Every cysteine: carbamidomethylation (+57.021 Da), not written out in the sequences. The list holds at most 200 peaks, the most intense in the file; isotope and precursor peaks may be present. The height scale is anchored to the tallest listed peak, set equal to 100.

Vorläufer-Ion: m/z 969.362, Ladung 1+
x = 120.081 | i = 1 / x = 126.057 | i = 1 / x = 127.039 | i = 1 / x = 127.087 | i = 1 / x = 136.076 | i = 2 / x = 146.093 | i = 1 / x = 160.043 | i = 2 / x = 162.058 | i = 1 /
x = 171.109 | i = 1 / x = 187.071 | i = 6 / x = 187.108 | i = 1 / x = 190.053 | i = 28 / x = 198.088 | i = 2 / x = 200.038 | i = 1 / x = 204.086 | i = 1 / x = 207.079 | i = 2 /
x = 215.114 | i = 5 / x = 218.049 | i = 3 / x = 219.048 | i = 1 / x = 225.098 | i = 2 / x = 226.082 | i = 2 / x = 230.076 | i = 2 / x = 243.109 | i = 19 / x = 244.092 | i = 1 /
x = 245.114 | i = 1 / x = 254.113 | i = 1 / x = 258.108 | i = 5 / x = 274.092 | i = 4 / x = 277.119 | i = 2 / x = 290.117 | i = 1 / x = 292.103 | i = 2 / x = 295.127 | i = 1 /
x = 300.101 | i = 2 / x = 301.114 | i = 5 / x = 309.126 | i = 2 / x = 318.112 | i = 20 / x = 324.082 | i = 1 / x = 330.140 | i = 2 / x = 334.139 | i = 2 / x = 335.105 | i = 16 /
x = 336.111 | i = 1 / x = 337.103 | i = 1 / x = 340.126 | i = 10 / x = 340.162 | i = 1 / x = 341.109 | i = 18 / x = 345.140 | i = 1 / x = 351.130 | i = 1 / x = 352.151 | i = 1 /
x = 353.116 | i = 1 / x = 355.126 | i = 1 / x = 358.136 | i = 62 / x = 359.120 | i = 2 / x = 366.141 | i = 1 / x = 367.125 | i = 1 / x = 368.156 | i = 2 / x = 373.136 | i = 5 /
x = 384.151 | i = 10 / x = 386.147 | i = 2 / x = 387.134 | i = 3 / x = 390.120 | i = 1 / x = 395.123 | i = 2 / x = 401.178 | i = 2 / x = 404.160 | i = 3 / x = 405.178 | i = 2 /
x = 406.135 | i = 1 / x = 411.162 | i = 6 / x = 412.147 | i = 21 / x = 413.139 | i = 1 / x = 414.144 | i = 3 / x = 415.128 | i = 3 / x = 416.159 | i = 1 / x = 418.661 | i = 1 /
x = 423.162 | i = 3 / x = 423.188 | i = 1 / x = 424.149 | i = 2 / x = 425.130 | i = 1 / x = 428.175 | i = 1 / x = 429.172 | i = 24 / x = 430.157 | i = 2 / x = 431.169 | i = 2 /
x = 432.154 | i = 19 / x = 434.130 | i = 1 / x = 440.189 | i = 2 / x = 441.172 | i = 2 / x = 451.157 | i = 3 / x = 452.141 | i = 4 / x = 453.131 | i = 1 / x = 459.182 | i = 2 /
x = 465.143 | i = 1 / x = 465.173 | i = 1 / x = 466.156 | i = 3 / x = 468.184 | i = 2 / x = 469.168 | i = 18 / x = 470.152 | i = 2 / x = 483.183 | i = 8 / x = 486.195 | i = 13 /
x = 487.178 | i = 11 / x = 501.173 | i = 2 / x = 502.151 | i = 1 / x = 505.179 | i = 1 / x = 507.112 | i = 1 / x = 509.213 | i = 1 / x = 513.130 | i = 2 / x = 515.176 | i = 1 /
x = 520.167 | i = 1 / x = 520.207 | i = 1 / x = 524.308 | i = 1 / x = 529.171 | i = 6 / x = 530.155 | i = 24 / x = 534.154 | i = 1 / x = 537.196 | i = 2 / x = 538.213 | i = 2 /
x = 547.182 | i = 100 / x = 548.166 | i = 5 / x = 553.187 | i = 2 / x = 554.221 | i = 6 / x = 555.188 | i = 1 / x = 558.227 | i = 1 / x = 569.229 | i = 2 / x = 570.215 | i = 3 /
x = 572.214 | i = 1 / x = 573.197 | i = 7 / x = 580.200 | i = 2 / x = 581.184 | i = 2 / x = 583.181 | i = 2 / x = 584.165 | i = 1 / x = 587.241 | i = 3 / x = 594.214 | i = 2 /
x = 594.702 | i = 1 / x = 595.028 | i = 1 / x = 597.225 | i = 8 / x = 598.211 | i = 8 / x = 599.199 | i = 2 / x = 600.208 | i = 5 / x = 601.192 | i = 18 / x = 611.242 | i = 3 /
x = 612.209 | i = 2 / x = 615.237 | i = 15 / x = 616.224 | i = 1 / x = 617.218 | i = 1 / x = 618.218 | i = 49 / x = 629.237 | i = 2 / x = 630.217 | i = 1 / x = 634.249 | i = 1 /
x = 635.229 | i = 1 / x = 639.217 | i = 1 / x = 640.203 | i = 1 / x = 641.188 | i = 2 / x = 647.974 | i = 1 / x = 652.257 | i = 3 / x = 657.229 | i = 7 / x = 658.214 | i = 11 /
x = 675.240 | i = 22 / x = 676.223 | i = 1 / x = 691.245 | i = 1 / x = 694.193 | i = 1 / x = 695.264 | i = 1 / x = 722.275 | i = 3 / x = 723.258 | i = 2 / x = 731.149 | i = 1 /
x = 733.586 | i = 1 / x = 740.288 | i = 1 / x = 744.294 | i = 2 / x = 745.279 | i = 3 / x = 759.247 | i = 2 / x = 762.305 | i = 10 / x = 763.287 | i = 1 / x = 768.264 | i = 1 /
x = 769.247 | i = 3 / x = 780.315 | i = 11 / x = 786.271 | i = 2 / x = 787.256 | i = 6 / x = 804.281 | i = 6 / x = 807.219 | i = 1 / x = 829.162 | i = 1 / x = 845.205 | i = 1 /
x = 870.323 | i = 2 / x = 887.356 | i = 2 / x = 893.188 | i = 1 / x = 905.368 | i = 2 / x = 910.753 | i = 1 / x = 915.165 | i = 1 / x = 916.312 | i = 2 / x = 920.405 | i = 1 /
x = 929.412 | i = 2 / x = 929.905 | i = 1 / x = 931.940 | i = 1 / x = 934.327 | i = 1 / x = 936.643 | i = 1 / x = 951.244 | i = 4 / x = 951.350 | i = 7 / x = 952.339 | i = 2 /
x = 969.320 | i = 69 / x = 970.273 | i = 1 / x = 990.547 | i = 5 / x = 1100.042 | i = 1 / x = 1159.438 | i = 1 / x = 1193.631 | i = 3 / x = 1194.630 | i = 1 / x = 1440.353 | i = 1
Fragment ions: 295.127 is y2; 352.151 is y3; 423.188 is y4; 538.213 is y5; 652.257 is y6; 780.315 is y7; 190.053 is b1; 318.112 is b2; 432.154 is b3; 547.182 is b4; 618.218 is b5; 675.240 is b6; 804.281 is b7; 277.119 is y2-H2O; 334.139 is y3-H2O; 405.178 is y4-H2O; 520.207 is y5-H2O; 634.249 is y6-H2O; 635.229 is y6-NH3; 762.305 is y7-H2O; 763.287 is y7-NH3; 254.113 is b2-CH4SO; 368.156 is b3-CH4SO; 483.183 is b4-CH4SO; 529.171 is b4-H2O; 530.155 is b4-NH3; 554.221 is b5-CH4SO; 600.208 is b5-H2O; 601.192 is b5-NH3; 611.242 is b6-CH4SO; 657.229 is b6-H2O; 658.214 is b6-NH3; 740.288 is b7-CH4SO; 786.271 is b7-H2O; 787.256 is b7-NH3; 162.058 is a1; 290.117 is a2; 404.160 is a3; 905.368 is precursor-CH4SO; 951.350 is precursor-H2O; 952.339 is precursor-NH3; 187.071 is int DA; 215.114 is int QN-CO; 230.076 is int ND; 243.109 is int QN; 244.092 is int DAG; 258.108 is int AGE; 301.114 is int NDA; 358.136 is int QND; 373.136 is int DAGE; 429.172 is int QNDA; 120.081 is Imm-F
First choice: (+42.01)-M(+15.99)QNDAGEF (99%)
Matched intensity: 55%
Cleavages seen: 7 of 7
Organism: Homo sapiens
Observed mass: 968.355 Da
Residues the ladder does not order: none

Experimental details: Species of origin: Homo sapiens. Sample conditions: strain: A375; material: melanoma cells; genotype: wild type; extract: MHC class I immunopeptides (mild acid elution); method: Orbitrap Astral, data dependent acquisition. The peptides went into the measurement without being digested by a protease. Fragmentation mode: HCD.